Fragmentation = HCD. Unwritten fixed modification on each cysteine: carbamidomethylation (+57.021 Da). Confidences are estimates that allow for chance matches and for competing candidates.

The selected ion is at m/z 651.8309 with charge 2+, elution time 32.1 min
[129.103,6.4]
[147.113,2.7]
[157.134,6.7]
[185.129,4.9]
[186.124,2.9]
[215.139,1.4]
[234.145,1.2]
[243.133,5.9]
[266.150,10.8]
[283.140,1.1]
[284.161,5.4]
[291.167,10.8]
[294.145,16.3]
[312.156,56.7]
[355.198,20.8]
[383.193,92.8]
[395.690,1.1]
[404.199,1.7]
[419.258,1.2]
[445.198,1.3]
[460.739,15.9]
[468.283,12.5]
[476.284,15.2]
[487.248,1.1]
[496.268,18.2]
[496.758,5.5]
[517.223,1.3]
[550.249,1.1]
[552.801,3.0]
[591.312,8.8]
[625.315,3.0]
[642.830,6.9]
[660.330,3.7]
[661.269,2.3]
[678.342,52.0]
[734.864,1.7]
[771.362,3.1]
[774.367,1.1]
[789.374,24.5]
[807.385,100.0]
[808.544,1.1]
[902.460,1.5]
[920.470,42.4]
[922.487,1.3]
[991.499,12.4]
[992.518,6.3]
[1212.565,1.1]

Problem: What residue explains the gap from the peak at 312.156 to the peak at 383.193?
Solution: A gap of 71.037 fits alanine (A), residue mass 71.037.

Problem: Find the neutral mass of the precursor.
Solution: 1301.647 Da, which is the difference m/z − 1.00728 multiplied by 2.

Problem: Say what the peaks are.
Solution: 291.167 y3 +KGS | 419.258 y4 +K | 476.284 y5 +G | 591.312 y6 +D | 678.342 y7 +S | 807.385 y8 +E | 404.199 y8^2 | 920.470 y9 +I | 460.739 y9^2 | 991.499 y10 +A | 552.801 y11^2 +L | 312.156 b3 +(-17.03)-QSL | 383.193 b4 +A | 625.315 b6 +IE | 660.330 y7-H2O | 789.374 y8-H2O | 902.460 y9-H2O | 487.248 y10-H2O^2 | 294.145 b3-H2O | 284.161 a3 | 355.198 a4 | 642.830 precursor-H2O^2 | 157.134 int LA-CO | 185.129 int LA | 186.124 int GK | 215.139 int IE-CO | 243.133 int IE

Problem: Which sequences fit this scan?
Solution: {"(-17.03)-QSLAIESDGKKGS": 0.99}